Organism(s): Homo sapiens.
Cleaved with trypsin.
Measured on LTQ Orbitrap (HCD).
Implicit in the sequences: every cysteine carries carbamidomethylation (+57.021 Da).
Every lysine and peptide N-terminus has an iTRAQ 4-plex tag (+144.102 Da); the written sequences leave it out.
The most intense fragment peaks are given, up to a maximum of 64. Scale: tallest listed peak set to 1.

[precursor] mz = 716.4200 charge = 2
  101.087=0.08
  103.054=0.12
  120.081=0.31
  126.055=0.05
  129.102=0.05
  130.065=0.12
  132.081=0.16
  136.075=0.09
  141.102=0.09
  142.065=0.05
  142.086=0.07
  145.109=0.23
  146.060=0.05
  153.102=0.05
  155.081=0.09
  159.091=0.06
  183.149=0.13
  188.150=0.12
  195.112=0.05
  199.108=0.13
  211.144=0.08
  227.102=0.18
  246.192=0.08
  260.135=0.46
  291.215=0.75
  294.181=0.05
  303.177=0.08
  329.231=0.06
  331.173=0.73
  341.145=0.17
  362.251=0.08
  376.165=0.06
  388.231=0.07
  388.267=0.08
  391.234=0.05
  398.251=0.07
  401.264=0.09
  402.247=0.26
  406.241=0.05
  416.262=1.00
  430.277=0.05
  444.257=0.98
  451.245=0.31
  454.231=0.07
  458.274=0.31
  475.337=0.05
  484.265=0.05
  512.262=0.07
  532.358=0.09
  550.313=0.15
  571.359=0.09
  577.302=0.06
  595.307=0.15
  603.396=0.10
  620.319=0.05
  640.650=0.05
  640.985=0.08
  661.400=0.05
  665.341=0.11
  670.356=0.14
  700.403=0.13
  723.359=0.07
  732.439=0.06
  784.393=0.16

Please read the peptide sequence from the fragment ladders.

In neutral form, the 2+ precursor at m/z 716.4200 has a mass of 1430.825 Da.

We read the y series from the C-terminus, starting from water plus a proton (19.018):
y1 291.215: +272.197 = K(+144.10)
y3 532.358: +241.143 = possibly L/I + Q (order not shown)
y4 603.396: +71.038 = A
y5 732.439: +129.043 = E
Difference between MH+ and the last y ion: 699.39 = residues left unassigned

b ladder, read from the N-terminal end, beginning with a proton (1.007):
b2 329.231: +328.224 = possibly A + L/I, after taking off the terminal +144.10 (order not shown)
b3 458.274: +129.043 = E
b4 571.359: +113.085 = L/I
b5 700.403: +129.044 = E

These steps get as far as (328.224 Da)ELEEA(241.143 Da)K, leaving the gaps open. L is written for L/I.

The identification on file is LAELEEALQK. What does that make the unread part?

- (itraq4)-LA: calculated 328.223, observed 328.224
- LQ: calculated 241.143, observed 241.143
Its calculated mass is 1430.822 Da, and the precursor gives 1430.825.

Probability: 99%
Fragment assignments:
ion	m/z
y1	291.22
b3	458.27
y2-NH3	402.25
cleaved tag	145.11
b5	700.40
y4	603.40
y3	532.36
b4	571.36
y2-H2O	401.26
y5	732.44
b2	329.23
a3	430.28